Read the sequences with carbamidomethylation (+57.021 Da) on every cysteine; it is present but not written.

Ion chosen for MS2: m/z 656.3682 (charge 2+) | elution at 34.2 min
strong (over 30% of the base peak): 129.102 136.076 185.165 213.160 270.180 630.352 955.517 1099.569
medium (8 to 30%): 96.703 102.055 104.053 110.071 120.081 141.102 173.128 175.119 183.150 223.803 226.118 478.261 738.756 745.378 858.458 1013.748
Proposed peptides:
1. LVGSPLDGDVIAR (0.99)
Modified residues: none
Monoisotopic mass: 1310.7194 Da
Precursor mass error: +1.9 ppm
Cleavages seen: 7 of 12
Source protein: Glycerol-3-phosphate dehydrogenase (HMP0721_0322, E6ME89)
Protein's organism: Pseudoramibacter alactolyticus
Observed mass: 1310.722 Da
Identified fragments:
175.12: y1
185.17: a2
213.16: b2
270.18: b3
478.26: y9^2
630.35: y6
745.38: y7
858.46: y8
955.52: y9
1099.57: y11

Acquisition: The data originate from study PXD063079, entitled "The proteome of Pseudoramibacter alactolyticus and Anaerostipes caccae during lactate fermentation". The study covers Anaerostipes caccae and Pseudoramibacter alactolyticus. Conditions of this sample: material: cells; time: mid-exponential phase. Digestion protease: trypsin. Instrument = Q Exactive; fragmentation = HCD.